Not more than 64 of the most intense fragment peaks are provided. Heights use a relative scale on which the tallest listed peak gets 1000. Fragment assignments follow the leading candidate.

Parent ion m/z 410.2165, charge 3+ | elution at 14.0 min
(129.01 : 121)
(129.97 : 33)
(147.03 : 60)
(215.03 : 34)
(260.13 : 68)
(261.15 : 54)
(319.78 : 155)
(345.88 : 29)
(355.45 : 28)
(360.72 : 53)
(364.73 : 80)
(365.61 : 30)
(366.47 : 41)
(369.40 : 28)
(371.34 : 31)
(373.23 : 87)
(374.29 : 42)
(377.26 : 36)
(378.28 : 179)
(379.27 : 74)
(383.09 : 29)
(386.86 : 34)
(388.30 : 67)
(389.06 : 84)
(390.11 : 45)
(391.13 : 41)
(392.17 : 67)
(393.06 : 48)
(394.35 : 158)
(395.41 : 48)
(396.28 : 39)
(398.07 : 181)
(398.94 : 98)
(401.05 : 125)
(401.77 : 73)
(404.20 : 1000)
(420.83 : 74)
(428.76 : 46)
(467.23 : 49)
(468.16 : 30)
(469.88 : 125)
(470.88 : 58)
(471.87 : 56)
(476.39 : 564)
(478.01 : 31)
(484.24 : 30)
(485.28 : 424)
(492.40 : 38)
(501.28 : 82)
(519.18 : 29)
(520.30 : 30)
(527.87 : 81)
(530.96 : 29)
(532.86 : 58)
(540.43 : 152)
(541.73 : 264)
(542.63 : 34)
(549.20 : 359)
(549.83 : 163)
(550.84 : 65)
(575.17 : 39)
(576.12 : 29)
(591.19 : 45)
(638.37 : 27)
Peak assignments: 147.03 y1; 373.23 y3; 501.28 y4; 638.37 y5; 319.78 y5(2+); 549.20 y9(2+); 389.06 b3; 591.19 b5; 364.73 b6(2+); 541.73 b9(2+); 129.01 y1-H2O; 540.43 y9-H2O(2+); 476.39 b8-H2O(2+) or y8-H2O(2+); 485.28 y8(2+) or b8(2+); 404.20 p-H2O(3+)
Ranked matches:
1) MKESDHQIIK: 99%
Mods: none; Formula: C52H89N15O17S; Calculated monoisotopic mass: 1227.6282 Da; Precursor mass error: -0.4 ppm; Backbone bonds with an ion: 6 of 9; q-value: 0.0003; Neutral mass: 1227.628 Da

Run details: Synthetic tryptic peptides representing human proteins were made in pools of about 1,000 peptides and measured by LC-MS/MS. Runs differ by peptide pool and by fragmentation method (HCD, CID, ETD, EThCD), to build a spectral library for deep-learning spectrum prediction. Conditions of this sample: run type: standard; material: synthetic tryptic peptide pool. Fragmentation by CID; spectra measured on Orbitrap Fusion ETD. Low-resolution MS/MS; allow 0.5 m/z on fragment masses. Sample: chemically synthesised peptides.